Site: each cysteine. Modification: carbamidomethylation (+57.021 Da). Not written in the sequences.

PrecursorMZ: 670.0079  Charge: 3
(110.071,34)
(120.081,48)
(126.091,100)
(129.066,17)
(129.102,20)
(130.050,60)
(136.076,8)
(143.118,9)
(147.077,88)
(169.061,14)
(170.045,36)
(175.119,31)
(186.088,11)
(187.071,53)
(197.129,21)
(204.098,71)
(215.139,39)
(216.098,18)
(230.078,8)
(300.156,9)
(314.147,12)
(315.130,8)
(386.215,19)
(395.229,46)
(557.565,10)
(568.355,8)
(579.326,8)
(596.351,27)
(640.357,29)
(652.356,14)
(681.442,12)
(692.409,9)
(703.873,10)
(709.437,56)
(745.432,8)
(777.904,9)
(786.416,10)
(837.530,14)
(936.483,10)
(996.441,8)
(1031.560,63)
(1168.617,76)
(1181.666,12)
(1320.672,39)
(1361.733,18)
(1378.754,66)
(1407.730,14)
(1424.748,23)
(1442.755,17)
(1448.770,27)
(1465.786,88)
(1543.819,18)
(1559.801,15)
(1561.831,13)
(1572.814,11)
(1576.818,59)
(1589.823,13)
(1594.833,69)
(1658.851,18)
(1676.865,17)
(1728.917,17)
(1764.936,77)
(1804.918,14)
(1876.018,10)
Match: QTRPILKEQSSSSFSQGQ
Confidence in the match: 0.99
Elemental formula: C84H138N26O31; Monoisotopic mass: 2007.0021 Da; Precursor mass error: -0.1 ppm; Explained intensity: 37%; Protein: Keratin, type I cytoskeletal 16 (KRT16, P08779); Residues: 454-471; Peptide ends: one end was not made by the enzyme; Residues the ladder does not order: Q1-R3, P4-I5, E8-S10
Interpreted peaks: 147.077 y_1, 204.098 y_2, 130.050 y_1-NH3, 709.437 b_6, 187.071 y_2-NH3, 120.081 immonium F, 596.351 b_5, 1424.748 b_13-H2O, 386.215 b_3, 1658.851 b_15-H2O, 1442.755 b_13, 1676.865 b_15, 129.066 y_1-H2O, 837.530 b_7, 1804.918 b_16, 1561.831 a_14, 1589.823 b_14, 1181.666 b_10, 681.442 a_6, 314.147 y_3-H2O, 186.088 y_2-H2O, 1572.814 b_14-NH3, 786.416 b_14-H2O++, 692.409 b_6-NH3, 568.355 a_5, 579.326 b_5-NH3, 315.130 y_3-NH3

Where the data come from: Sample: Homo sapiens. Sample details: strain: HEK293T; material: cell lysate pulldown; extract: neutravidin affinity pulldown. The digestion used trypsin. Data acquired on Orbitrap Exploris 480. The software merged each recognised isotope cluster into one peak at charge 1.